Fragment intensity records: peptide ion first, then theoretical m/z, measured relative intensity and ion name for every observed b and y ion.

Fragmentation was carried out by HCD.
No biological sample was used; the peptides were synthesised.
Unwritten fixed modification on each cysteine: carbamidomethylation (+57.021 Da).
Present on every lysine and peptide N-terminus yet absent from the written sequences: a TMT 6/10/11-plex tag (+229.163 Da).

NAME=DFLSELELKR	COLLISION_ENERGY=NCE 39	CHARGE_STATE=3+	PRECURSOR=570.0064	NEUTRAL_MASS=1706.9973
175.119/74 "y1"
266.692/5 "y2++"
323.234/46 "y3++"
345.197/58 "b1"
387.755/5 "y4++"
444.297/71 "y5++"
492.266/67 "b2"
508.819/4 "y6++"
532.377/4 "y2"
552.335/16 "y7++"
605.350/54 "b3"
608.877/20 "y8++"
645.461/8 "y3"
682.411/74 "y9++"
692.382/50 "b4"
767.450/37 "b9++"
774.503/10 "y4"
821.424/100 "b5"
887.588/9 "y5"
934.508/29 "b6"
1016.630/8 "y6"
1063.551/36 "b7"
1103.662/30 "y7"
1176.635/9 "b8"
1216.746/6 "y8"
1363.815/2 "y9"
$$$$

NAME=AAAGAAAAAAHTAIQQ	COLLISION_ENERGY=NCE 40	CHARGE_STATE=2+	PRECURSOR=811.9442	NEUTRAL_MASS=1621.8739
147.076/5 "y1"
275.135/6 "y2"
301.207/38 "b1"
372.244/42 "b2"
443.282/32 "b3"
500.303/29 "b4"
532.296/43 "b11++"
571.340/68 "b5"
582.820/43 "b12++"
618.338/11 "b13++"
626.326/2 "y14++"
642.377/92 "b6"
674.880/2 "b14++"
697.363/3 "y6"
713.414/82 "b7"
784.451/86 "b8"
855.489/98 "b9"
926.526/100 "b10"
1063.585/2 "b11"
$$$$

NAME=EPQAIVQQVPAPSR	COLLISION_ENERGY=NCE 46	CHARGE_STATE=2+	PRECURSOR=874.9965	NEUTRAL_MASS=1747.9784
175.119/26 "y1"
262.151/2 "y2"
359.213/100 "b1"
430.241/5 "y4"
456.266/10 "b2"
527.294/43 "y5"
583.338/2 "y11++"
584.324/27 "b3"
626.362/9 "y6"
655.361/47 "b4"
754.421/4 "y7"
768.445/23 "b5"
867.514/8 "b6"
882.479/5 "y8"
981.548/6 "y9"
995.572/4 "b7"
1094.632/2 "y10"
1123.631/1 "b8"
1165.669/3 "y11"
1390.780/4 "y13"
$$$$

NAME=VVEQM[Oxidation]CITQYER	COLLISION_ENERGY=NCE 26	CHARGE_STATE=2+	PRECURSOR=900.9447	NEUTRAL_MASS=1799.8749
175.119/33 "y1"
329.239/100 "b1"
428.307/33 "b2"
557.350/33 "b3"
$$$$

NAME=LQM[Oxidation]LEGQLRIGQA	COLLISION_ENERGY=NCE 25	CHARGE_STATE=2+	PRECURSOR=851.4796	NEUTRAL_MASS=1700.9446
275.135/24 "y3"
343.254/100 "b1"
388.219/15 "y4"
471.313/49 "b2"
544.320/27 "y5"
618.348/29 "b3"
657.404/17 "y6"
657.874/76 "b9++"
714.416/39 "b10++"
731.432/29 "b4"
742.926/17 "b11++"
806.956/88 "b12++"
860.475/88 "b5"
971.527/20 "y9"
1045.555/24 "b7"
1084.611/27 "y10"
1359.705/34 "y12"
$$$$

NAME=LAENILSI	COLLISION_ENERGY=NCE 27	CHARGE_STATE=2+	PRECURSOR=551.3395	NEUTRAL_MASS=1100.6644
132.102/13 "y1"
219.134/57 "y2"
332.218/6 "y3"
543.334/6 "b3"
657.377/60 "b4"
770.461/100 "b5"
883.545/63 "b6"
970.577/4 "b7"
$$$$

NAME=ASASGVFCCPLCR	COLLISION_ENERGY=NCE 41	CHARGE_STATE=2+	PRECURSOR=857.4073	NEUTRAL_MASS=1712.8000
175.119/85 "y1"
301.207/85 "b1"
335.150/22 "y2"
388.239/52 "b2"
459.276/30 "b3"
545.286/48 "y4"
546.308/33 "b4"
603.330/100 "b5"
702.398/97 "b6"
705.317/15 "y5"
849.467/41 "b7"
865.348/9 "y6"
1009.497/10 "b8"
1012.416/12 "y7"
1168.506/12 "y9"
1169.528/7 "b9"
1255.538/10 "y10"
1326.575/8 "y11"
1413.607/18 "y12"
1539.696/6 "b12"
$$$$